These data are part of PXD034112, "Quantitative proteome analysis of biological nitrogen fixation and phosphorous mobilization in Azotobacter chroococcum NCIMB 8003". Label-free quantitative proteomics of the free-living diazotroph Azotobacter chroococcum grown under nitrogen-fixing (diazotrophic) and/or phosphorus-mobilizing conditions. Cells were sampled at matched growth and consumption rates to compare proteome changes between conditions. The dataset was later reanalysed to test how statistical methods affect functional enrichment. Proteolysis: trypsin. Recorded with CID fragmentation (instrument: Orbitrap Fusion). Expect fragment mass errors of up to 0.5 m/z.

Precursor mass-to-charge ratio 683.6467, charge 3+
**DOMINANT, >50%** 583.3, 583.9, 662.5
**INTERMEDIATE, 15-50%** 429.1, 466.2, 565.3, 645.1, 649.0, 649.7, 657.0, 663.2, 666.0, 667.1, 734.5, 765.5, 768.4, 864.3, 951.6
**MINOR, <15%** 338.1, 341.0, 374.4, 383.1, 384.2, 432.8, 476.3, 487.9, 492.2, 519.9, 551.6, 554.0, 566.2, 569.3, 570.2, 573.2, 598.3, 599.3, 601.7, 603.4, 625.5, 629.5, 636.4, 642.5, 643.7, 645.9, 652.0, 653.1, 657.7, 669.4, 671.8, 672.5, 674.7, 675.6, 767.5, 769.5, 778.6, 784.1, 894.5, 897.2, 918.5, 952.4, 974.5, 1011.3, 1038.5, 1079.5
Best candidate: DTDRDNFM[Oxidation]SGEEAVKYR
Confidence: 0.99
Modified residues: oxidation on M8
Molecular formula: C84H129N25O33S
Intensity explained: 25%
Cleavages seen: 10 of 16
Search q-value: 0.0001
Precursor neutral mass: 2047.918 Da
Order not shown by the fragments: D1-N6, Y16-R17
Fragment ions: 338.1 [y2], 432.8 [b7^2], 466.2 [y3], 476.3 [y8^2], 519.9 [y9^2], 565.3 [y4], 566.2 [y4 M+1], 569.3 [b10-H2O^2], 636.4 [y5], 667.1 [y11^2], 765.5 [y6], 864.3 [b7], 894.5 [y7], 951.6 [y8], 952.4 [y8 M+1], 1011.3 [b8], 1038.5 [y9]